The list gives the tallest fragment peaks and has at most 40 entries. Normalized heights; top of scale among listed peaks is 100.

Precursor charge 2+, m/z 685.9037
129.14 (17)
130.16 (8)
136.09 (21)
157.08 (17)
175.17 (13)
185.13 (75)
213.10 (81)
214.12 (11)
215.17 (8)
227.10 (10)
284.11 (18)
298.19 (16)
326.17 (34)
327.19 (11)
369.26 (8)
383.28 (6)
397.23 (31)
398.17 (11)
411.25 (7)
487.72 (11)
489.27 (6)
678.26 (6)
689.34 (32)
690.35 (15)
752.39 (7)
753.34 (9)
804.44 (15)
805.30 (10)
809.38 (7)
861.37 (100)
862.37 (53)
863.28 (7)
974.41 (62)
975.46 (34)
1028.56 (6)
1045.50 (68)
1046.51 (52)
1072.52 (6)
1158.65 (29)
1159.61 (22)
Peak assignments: y1-H2O 157.08, y1 175.17, a2 185.13, b2 213.10, a3 298.19, b3 326.17, a4 369.26, b4 397.23, b4 iso1 398.17, y9^2 487.72, y4 489.27, y6 689.34, y6 iso1 690.35, b8-NH3 752.39, y7 804.44, y7 iso1 805.30, y8 861.37, y8 iso1 862.37, y9 974.41, y9 iso1 975.46, y10-NH3 1028.56, y10 1045.50, y10 iso1 1046.51, y11 1158.65, y11 iso1 1159.61
Sequence: VLIALGDSINSLR (99%)
Modified residues: none | Chemical formula: C60H107N17O19 | Theoretical neutral mass: 1369.7929 Da | Precursor mass error: -0.0 ppm | Explained intensity: 84% | Measured neutral mass: 1369.793 Da

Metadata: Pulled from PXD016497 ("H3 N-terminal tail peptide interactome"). The sample was taken from Xenopus laevis. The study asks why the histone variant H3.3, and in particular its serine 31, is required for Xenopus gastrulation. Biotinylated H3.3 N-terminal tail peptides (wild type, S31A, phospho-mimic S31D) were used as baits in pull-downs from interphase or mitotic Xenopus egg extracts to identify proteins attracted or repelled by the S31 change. Conditions of this sample: material: egg extract; extract: biotinylated H3.3 N-terminal tail peptide pull-down, streptavidin beads. The proteins had been digested by trypsin. For these measurements the instrument was Orbitrap Fusion and fragmentation was done by HCD. Low-resolution MS/MS; allow 0.5 m/z on fragment masses.